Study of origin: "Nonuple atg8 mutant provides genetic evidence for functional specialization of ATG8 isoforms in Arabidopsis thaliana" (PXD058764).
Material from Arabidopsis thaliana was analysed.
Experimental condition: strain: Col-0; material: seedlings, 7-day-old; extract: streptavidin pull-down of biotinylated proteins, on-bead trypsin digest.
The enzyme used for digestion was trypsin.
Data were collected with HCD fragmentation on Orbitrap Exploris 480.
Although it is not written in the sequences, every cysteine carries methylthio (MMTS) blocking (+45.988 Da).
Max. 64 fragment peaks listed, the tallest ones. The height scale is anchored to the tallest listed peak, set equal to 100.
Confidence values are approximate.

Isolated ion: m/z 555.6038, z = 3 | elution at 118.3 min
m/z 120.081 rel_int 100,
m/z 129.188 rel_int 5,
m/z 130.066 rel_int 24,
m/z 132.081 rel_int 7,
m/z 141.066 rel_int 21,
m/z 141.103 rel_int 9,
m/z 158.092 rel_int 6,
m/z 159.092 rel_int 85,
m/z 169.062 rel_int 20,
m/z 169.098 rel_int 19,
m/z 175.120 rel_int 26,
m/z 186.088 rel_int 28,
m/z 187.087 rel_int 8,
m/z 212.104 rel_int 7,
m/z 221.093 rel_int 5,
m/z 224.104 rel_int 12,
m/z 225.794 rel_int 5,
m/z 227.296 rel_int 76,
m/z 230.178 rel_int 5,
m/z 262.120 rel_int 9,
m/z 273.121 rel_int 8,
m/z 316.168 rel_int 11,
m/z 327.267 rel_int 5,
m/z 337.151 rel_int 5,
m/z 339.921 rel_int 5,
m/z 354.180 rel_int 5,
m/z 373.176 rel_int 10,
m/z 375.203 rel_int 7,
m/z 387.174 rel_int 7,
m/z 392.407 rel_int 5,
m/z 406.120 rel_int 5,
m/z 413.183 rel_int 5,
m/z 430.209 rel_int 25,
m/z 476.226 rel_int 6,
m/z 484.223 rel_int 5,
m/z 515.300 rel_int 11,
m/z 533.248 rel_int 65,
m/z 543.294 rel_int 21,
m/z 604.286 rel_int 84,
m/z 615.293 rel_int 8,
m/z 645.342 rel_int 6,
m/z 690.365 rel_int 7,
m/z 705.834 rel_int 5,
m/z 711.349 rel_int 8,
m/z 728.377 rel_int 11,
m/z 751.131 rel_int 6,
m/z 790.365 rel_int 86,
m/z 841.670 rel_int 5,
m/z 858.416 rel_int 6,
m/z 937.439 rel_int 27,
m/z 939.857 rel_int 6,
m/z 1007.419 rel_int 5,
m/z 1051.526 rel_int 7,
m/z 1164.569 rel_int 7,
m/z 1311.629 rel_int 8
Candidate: ANPAFNLFWAGWDR
Confidence in the match: almost certain
Modifications: none
Calculated monoisotopic mass: 1663.7896 Da
Explained intensity: 74%
From protein: Protease 1 (P15636)
Position in protein: 328-341
Organism: Achromobacter lyticus
Observed mass: 1663.790 Da
Specificity: one end was not made by the enzyme
Peak labels:
120.081 imm F
141.103 internal PA-CO
158.092 a2+
159.092 imm W
169.062 b2-NH3+
169.098 internal PA
175.120 y1+
186.088 b2+
212.104 internal NP
262.120 internal FN
273.121 y2-NH3+
316.168 internal PAF
337.151 b4-NH3+
354.180 b4+
375.203 internal FNL
387.174 y6-NH3++
430.209 internal NPAF
476.226 y3+
484.223 b5-NH3+
533.248 y4+
543.294 internal PAFNL
604.286 y5+
615.293 b6+
690.365 internal PAFNLF
711.349 b7-NH3+
728.377 b7+
790.365 y6+
858.416 b8-NH3+
937.439 y7+
1164.569 y9+
1311.629 y10+